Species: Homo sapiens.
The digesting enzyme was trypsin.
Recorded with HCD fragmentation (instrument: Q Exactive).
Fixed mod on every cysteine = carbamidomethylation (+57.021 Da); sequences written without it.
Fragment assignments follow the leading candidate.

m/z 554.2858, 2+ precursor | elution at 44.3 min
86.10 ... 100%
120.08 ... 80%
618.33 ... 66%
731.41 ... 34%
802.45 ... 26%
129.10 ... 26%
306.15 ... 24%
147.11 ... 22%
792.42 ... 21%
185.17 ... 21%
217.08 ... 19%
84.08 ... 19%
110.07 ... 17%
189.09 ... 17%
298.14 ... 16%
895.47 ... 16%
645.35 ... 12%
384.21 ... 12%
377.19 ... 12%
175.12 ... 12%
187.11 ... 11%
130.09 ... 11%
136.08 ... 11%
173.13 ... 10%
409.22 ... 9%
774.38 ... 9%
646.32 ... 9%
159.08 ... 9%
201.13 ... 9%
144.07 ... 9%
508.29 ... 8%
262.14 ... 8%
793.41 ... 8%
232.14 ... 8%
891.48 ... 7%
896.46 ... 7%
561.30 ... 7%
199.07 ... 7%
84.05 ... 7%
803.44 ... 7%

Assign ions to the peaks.
147.11 y1 +K, 262.14 y2 +D, 409.22 y3 +F, 508.29 y4 +V, 645.35 y5 +H, 792.42 y6 +F, 891.48 y7 +V, 217.08 b2 +DT, 129.10 y1-H2O, 130.09 y1-NH3, 774.38 y6-H2O, 199.07 b2-H2O, 298.14 b3-H2O, 189.09 a2, 384.21 VFH internal, 84.08 imm. K-NH3, 110.07 imm. H, 120.08 imm. F

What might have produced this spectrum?
DTVFHVFDK, near certain, 99%

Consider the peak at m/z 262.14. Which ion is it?
That's y2 at m/z 262.14, in other words the last 2 residues (DK), charge 1+.